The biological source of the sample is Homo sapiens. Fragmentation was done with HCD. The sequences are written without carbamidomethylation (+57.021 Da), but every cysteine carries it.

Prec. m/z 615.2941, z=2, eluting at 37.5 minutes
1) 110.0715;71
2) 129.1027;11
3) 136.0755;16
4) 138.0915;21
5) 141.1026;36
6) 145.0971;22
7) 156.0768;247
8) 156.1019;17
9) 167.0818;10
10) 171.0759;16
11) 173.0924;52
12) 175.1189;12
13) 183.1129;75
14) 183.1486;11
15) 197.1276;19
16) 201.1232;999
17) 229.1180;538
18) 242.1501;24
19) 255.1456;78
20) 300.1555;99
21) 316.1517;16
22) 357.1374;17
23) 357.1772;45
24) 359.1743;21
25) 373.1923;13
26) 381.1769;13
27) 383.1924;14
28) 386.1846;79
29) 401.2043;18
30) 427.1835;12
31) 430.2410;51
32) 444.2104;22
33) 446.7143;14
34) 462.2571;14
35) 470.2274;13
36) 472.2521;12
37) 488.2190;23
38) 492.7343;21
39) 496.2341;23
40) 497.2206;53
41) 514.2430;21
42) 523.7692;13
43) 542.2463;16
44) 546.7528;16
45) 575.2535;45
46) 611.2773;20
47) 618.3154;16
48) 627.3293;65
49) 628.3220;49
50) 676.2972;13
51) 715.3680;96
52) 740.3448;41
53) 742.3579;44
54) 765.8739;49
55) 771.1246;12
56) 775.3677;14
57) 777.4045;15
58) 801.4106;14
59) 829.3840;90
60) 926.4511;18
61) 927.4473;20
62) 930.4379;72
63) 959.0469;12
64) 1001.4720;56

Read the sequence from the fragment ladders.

Charge 2+ and m/z 615.2941 put the neutral mass of the precursor at 1228.574 Da.

Stepping through the y ions from the C-terminus, beginning from water plus a proton (19.018):
y1 156.0768: +137.0590 = H
y2 255.1456: +99.0688 = V
y3 386.1846: +131.0390 = M
y4 514.2430: +128.0584 = Q
y5 627.3293: +113.0863 = L/I
y6 742.3579: +115.0286 = D
y7 829.3840: +87.0261 = S
y8 930.4379: +101.0539 = T
y9 1001.4720: +71.0341 = A
How far from the last y ion to MH+? 228.11 = a gap that fits D + L/I, or E + V, or M + P (order open)

b series, N-terminal residue first, counted from a proton (1.007):
b2 229.1180: +228.1107 = a gap that fits D + L/I, or E + V, or M + P (order open)
b3 300.1555: +71.0375 = A
b4 401.2043: +101.0488 = T

Reading, N- to C-terminus: [228.1107 Da]ATSDLQMVH (unresolved stretches are given as masses). L stands for leucine or isoleucine, which have the same mass.

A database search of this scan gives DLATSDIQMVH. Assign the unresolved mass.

DL weighs 228.111, for the gap of 228.1107.
Peptide mass: 1228.576 Da (calculated).

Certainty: 99%
Peak labels:
imm. H: 110.0715
AT-CO internal: 145.0971
y1: 156.0768
AT internal: 173.0924
a2: 201.1232
b2: 229.1180
IQ internal: 242.1501
y2: 255.1456
b3: 300.1555
SDI internal: 316.1517
DIQ internal: 357.1772
QMV internal: 359.1743
IQM internal: 373.1923
b4-H2O: 383.1924
y3: 386.1846
b4: 401.2043
SDIQ internal: 444.2104
b5-H2O: 470.2274
DIQM internal: 488.2190
y4-H2O: 496.2341
y4-NH3: 497.2206
y4: 514.2430
y5: 627.3293
y6: 742.3579
y7: 829.3840
y8: 930.4379
y9: 1001.4720